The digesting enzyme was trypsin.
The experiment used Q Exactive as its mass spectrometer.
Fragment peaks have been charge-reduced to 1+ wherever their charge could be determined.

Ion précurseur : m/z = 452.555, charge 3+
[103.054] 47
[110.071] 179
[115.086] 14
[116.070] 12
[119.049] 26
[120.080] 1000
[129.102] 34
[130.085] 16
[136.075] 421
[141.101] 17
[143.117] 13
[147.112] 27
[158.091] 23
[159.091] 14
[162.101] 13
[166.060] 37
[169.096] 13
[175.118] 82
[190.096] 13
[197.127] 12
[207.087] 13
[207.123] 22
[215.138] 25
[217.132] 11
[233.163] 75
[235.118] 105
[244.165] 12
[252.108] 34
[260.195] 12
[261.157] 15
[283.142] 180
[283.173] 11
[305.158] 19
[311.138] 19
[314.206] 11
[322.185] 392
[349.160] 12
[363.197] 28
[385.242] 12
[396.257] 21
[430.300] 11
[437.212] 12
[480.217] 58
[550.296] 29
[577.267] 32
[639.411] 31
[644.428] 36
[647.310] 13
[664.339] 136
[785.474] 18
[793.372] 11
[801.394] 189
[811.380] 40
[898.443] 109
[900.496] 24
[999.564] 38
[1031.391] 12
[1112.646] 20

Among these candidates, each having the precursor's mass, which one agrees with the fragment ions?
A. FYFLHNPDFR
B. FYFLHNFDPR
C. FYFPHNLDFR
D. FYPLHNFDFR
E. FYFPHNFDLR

Best fit: C
A count of matched b and y ions gives 5 for A, 3 for B, 8 for C, 4 for D and 6 for E.

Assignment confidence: confident
Peak labels: y1 (175.118), y2 (322.185), y3 (437.212), y4 (550.296), y5 (664.339), y6 (801.394), y7 (898.443), b2 (311.138), y1-NH3 (158.091), y2-NH3 (305.158), y5-NH3 (647.310), a2 (283.142), internal-PH-CO (207.123), internal-PH (235.118), internal-HN (252.108), internal-PHN (349.160), internal-HNLD (480.217), internal-PHNLD (577.267), imm. H (110.071), imm. F (120.080), imm. Y (136.075)